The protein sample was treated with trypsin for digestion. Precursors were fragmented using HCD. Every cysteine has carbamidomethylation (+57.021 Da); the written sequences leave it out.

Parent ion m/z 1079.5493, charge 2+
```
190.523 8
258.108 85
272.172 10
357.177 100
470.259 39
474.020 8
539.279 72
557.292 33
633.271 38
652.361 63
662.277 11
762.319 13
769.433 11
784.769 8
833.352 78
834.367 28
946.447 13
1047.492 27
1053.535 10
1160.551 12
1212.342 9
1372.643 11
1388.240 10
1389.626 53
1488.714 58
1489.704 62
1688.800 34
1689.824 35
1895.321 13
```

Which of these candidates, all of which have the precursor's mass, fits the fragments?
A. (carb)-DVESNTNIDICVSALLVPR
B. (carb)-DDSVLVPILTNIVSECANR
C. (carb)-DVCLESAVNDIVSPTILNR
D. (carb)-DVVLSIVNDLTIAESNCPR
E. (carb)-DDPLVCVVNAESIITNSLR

Select D ((carb)-DVVLSIVNDLTIAESNCPR). Number of matched b and y ions: 2 for A, 0 for B, 1 for C, 15 for D and 0 for E.

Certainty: 0.99
Fragment assignments: 258.108 -> b2 | 272.172 -> y2 | 357.177 -> b3 | 470.259 -> b4 | 539.279 -> b5-H2O | 557.292 -> b5 | 633.271 -> y5 | 652.361 -> b6-H2O | 762.319 -> y6 | 769.433 -> b7 | 833.352 -> y7 | 946.447 -> y8 | 1047.492 -> y9 | 1160.551 -> y10 | 1372.643 -> y12-NH3 | 1389.626 -> y12 | 1488.714 -> y13 | 1688.800 -> y15